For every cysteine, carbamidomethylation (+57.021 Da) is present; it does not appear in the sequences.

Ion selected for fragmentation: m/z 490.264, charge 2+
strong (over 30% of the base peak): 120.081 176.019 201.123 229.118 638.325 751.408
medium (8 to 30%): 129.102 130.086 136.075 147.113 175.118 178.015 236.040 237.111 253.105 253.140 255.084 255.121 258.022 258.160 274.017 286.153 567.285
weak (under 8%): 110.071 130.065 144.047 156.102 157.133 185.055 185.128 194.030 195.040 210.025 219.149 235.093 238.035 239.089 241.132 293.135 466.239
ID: DILATYQR
Match probability: 99%
Mods: none
Calculated mass: 978.5134 Da
Fragment matches: 175.118: y1 | 466.239: y3 | 567.285: y4 | 638.325: y5 | 751.408: y6 | 229.118: b2 | 286.153: y2-NH3 | 201.123: a2 | 136.075: immonium Y

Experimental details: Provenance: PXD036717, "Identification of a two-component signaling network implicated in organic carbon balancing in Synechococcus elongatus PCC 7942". Species sampled: Synechococcus elongatus PCC 7942 = FACHB-805. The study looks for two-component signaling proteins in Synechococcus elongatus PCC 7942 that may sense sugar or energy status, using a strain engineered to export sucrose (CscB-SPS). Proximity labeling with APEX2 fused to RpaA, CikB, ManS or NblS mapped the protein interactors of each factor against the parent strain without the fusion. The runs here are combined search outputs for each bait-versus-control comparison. Sample details: strain: PCC 7942; material: cells; genotype: sucrose export strain (CscB-SPS); extract: streptavidin-enriched biotinylated proteins; comparison: ManS-APEX2 bait versus parent strain without fusion. Digestion protease: trypsin. The instrument used was Q Exactive. Where isotope peaks gave a fragment's charge, it was converted to its singly charged m/z.